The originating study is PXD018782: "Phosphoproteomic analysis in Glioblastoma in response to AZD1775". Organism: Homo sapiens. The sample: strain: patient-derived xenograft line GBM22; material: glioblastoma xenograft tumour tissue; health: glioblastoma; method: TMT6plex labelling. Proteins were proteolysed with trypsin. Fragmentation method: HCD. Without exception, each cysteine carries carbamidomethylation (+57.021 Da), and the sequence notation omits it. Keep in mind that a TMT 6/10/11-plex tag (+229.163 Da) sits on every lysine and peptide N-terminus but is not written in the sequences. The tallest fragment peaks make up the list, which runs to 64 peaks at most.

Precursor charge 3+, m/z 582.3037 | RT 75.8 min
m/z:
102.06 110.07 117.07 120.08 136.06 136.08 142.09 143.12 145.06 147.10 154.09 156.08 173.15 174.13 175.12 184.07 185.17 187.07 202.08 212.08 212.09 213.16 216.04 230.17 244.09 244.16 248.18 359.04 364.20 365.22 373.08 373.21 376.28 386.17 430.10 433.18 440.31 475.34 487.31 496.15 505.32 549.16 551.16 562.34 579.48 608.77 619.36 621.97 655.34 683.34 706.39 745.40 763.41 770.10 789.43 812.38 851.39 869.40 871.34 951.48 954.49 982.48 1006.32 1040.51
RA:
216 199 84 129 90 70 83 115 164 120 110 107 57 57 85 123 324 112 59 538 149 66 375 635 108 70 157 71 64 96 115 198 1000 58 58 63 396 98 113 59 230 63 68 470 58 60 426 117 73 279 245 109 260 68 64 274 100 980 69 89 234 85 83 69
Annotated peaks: 376.28 [y1 +K], 505.32 [y2 +E], 562.34 [y3 +G], 619.36 [y4 +G], 706.39 [y5 +S], 763.41 [y6 +G], 440.31 [b2 +PL], 683.34 [b3 +Y(ph)], 812.38 [b4 +E], 869.40 [b5 +G], 982.48 [b6 +L], 487.31 [y2-H2O], 244.16 [y2-H2O++], 745.40 [y6-H2O], 373.21 [y6-H2O++], 851.39 [b5-H2O], 655.34 [a3], 954.49 [a6], 117.07 [internal-GS-CO], 145.06 [internal-GS], 184.07 [internal-GSG-H2O], 187.07 [internal-EG], 202.08 [internal-GSG], 244.09 [internal-GGE], 373.08 [internal-Y(ph)E], 430.10 [internal-Y(ph)EG], 102.06 [imm E], 136.08 [imm Y], 216.04 [imm Y(ph)], 230.17 [intact tag]
Candidate: PLY(ph)EGLGSGGEK
ID confidence: 0.99
Competing matches: n/a
Modified residues: phosphorylation on Y3 | Elemental formula: C69[13C]8H124N15[15N]2O26P | Theoretical neutral mass: 1743.8850 Da | Matched intensity: 67% | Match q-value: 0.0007 | Protein match: Actin-related protein 10 (ACTR10, Q9NZ32) | Protein positions: 2-13 | Organism: Homo sapiens | Neutral mass: 1743.889 Da | Residues whose order the peaks leave open: P1-L2